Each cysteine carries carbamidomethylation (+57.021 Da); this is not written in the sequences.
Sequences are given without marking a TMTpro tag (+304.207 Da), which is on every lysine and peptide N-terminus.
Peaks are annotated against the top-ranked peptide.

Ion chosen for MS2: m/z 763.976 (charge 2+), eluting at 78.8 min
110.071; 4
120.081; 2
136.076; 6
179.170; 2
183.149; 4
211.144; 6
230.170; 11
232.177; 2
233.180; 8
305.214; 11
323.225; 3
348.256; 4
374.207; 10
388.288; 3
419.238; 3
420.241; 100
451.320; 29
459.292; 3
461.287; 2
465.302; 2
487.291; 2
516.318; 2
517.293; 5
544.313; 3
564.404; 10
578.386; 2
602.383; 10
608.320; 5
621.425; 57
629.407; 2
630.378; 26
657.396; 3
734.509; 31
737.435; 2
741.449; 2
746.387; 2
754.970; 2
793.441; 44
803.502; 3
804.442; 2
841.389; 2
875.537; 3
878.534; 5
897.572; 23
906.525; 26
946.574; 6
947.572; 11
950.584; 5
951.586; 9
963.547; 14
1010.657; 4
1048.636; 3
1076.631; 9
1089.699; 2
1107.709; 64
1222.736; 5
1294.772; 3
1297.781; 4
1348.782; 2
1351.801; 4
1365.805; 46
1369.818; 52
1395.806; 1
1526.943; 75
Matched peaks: [(451.320, "y1 +K"), (564.404, "y2 +L"), (621.425, "y3 +G"), (734.509, "y4 +I"), (897.572, "y5 +Y"), (1010.657, "y6 +L"), (1107.709, "y7 +P"), (420.241, "b1 +D"), (517.293, "b2 +P"), (630.378, "b3 +L"), (793.441, "b4 +Y"), (906.525, "b5 +I"), (963.547, "b6 +G"), (1076.631, "b7 +L"), (602.383, "a3"), (878.534, "a5"), (1048.636, "a7"), (754.970, "precursor-H2O²⁺"), (1526.943, "precursor"), (183.149, "int(PL-CO)"), (211.144, "int(PL)"), (374.207, "int(PLY)"), (487.291, "int(PLYI)"), (544.313, "int(PLYIG)"), (657.396, "int(PLYIGL)"), (136.076, "immonium Y"), (305.214, "whole tag")]
Suggested sequence: DPLYIGLK, 0.99
PTMs: only the fixed ones
Formula: C60[13C]14H121N11[15N]4O18
Calculated mass: 1525.9365 Da
Share of listed intensity explained: 72%
Cleavages seen: 7 of 7
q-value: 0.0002
Neutral mass: 1525.937 Da
Residues the ladder does not order: none

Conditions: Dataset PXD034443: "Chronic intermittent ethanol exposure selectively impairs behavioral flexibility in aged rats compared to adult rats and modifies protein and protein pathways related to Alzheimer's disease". Organism of origin: Rattus norvegicus. Sample conditions: material: hippocampus; time: aged (70 weeks old at start); tmt mix: ethanol gavage and water gavage rats; fraction: 11. The sample was digested using trypsin. Instrument for these spectra: Q Exactive HF.